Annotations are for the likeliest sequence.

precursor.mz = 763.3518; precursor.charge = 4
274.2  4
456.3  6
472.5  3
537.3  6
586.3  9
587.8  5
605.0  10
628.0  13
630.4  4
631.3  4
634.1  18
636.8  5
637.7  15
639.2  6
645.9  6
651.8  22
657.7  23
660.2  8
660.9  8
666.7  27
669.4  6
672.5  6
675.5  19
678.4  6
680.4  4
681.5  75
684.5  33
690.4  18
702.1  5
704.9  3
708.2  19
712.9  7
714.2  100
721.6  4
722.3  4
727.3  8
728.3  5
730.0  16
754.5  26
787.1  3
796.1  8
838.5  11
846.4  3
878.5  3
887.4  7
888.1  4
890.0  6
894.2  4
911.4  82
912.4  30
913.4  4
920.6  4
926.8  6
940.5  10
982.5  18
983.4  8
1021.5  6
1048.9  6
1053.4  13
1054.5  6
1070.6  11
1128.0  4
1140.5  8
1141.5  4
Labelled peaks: y2 = 274.2, b8-H3PO4^2 = 537.3, b8^2 = 586.3, b15-H3PO4^3 = 605.0, b10-H3PO4^2 = 631.3, b16-H3PO4^3 = 634.1, b15^3 = 637.7, y12^2 = 639.2, b17-H3PO4^3 = 657.7, b16^3 = 666.7, b18-H3PO4^3 or b11-H3PO4^2 = 681.5, b17^3 = 690.4, b18^3 = 714.2, y6 = 727.3, y6 iso1 = 728.3, b14-H3PO4^2 = 838.5, y16^2 = 846.4, b14^2 = 887.4, y17^2 = 890.0, y8 = 911.4, y8 iso1 = 912.4, y18^2 = 940.5, y9 = 982.5, y9 iso1 = 983.4, b18-H3PO4^2 = 1021.5, y10 = 1053.4, y10 iso1 = 1054.5, b18^2 = 1070.6, y11 = 1140.5, y11 iso1 = 1141.5
Putative peptide: [TMT6plex]-SRDESAS[Phospho]ETSTPSEHSAAPSPQVEVR
Probability: 45%
Other contenders: [TMT6plex]-SRDES[Phospho]ASETSTPSEHSAAPSPQVEVR 40%; [TMT6plex]-S[Phospho]RDESASETSTPSEHSAAPSPQVEVR 15%
Protein's organism: Homo sapiens

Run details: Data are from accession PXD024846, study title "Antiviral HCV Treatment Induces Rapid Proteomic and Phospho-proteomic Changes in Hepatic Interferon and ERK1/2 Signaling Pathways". Taxon: Homo sapiens. Lysates reduced, alkylated, methanol/chloroform precipitated, LysC/trypsin digested, TMT10plex labelled, pooled; Fe-NTA phosphopeptide enrichment; nanoLC C18 Orbitrap, SPS-MS3 (HCD) and a second HCD-MS2 ion-trap analysis. Experimental condition: material: liver biopsy; clinical group: chronic hepatitis C virus infection; treatment: before and after direct-acting antiviral therapy mixed in TMT plex. MS used: Orbitrap Fusion. Fragment tolerance: 0.5 m/z.